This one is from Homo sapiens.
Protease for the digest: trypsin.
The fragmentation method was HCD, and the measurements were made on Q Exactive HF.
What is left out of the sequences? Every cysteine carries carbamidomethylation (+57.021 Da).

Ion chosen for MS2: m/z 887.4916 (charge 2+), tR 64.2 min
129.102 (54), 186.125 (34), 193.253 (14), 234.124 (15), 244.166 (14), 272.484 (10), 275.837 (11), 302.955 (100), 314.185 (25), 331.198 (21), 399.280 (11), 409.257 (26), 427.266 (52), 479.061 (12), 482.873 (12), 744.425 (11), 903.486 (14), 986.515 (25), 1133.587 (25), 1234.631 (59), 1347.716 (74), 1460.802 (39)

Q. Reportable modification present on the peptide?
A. No, there is none to report.

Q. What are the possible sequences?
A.
1) AGGKILTFDQLALDSPK	0.99

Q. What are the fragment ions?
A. 129.10 y1-H2O+; 186.13 int GK; 244.17 y2+; 314.19 b4+; 331.20 y3+; 409.26 b5-H2O+; 427.27 b5+; 903.49 b9+; 986.52 y9+; 1133.59 y10+; 1234.63 y11+; 1347.72 y12+; 1460.80 y13+

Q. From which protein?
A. Large ribosomal subunit protein eL18 (RPL18, Q07020), residues 116 to 132.

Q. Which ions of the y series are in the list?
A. y2, y3, y9, y10, y11, y12 and y13.

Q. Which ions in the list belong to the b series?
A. b4, b5 and b9.